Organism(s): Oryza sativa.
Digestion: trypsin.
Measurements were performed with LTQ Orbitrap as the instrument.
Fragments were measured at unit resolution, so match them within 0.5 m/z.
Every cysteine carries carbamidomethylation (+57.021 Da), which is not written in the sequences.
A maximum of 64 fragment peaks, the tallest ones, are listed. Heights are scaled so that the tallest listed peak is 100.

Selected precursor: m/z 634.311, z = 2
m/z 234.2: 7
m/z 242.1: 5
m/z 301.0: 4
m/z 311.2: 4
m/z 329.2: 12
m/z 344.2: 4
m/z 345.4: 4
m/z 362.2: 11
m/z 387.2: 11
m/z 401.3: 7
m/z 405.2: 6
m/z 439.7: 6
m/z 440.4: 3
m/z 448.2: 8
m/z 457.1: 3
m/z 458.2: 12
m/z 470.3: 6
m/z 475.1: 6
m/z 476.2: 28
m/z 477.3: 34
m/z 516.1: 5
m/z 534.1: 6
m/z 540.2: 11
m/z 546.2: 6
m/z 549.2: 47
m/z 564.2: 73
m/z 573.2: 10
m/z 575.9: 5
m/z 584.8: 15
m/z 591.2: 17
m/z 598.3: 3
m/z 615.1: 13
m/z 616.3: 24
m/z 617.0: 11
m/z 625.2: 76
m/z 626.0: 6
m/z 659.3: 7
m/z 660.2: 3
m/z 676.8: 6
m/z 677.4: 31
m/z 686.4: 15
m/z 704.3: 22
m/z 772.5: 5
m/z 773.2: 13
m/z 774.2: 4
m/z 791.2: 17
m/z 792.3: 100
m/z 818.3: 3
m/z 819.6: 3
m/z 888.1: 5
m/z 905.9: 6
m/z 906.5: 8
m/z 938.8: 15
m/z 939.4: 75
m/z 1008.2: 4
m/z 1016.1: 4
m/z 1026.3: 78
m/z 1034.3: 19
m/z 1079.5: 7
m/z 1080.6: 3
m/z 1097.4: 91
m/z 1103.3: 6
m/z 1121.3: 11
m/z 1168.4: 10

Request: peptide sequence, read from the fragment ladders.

Precursor m/z 634.311 at 2+ works out to 1266.607 Da neutral mass.

Reading the y ions from the C-terminus, with water plus a proton (19.018) as the start:
y2 234.2: +215.2 = a gap that may be K/Q + S, or N + T (this step gives no order)
y3 362.2: +128.0 = K/Q
y4 477.3: +115.1 = D
y5 564.2: +86.9 = S
y6 677.4: +113.2 = L/I
y7 792.3: +114.9 = D
y8 939.4: +147.1 = F
y9 1026.3: +86.9 = S
y10 1097.4: +71.1 = A
y11 1168.4: +71.0 = A
Gap from the last y ion to MH+: 99.2 = V

Reading from the N-terminal end, the b series starts at a proton (1.007):
b ion 242.1: +241.1 = a gap that may be K/Q + L/I (this step gives no order)
b ion 329.2: +87.1 = S
b ion 476.2: +147.0 = F
b ion 591.2: +115.0 = D
b ion 704.3: +113.1 = L/I
b ion 791.2: +86.9 = S
b ion 906.5: +115.3 = D
b ion 1034.3: +127.8 = K/Q
b ion 1121.3: +87.0 = S
How far from the last b ion to MH+ minus water? 128.3 = K/Q

For the matched peptide, VAASFDLSDQSK, the calculated mass is 1266.609 Da. The masses do not tell L from I or K from Q, so that choice is not read from the ladders.

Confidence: 0.99
Peak labels: 234.2: y2 | 242.1: b3 | 301.0: a4 | 311.2: b4-18 | 329.2: b4 | 344.2: y3-18 | 362.2: y3 | 448.2: a5 | 458.2: b5-18 | 470.3: y8^2 | 476.2: b5 | 477.3: y4 | 540.2: y10-18^2 | 546.2: y5-18 | 549.2: y10^2 | 564.2: y5 | 573.2: b6-18 | 584.8: y11^2 | 591.2: b6 | 625.2: precursor-18^2 | 659.3: y6-18 | 677.4: y6 | 686.4: b7-18 | 704.3: b7 | 773.2: b8-18 | 791.2: b8 | 792.3: y7 | 906.5: b9 | 939.4: y8 | 1026.3: y9 | 1034.3: b10 | 1079.5: y10-18 | 1080.6: y10-18 13C | 1097.4: y10 | 1103.3: b11-18 | 1121.3: b11 | 1168.4: y11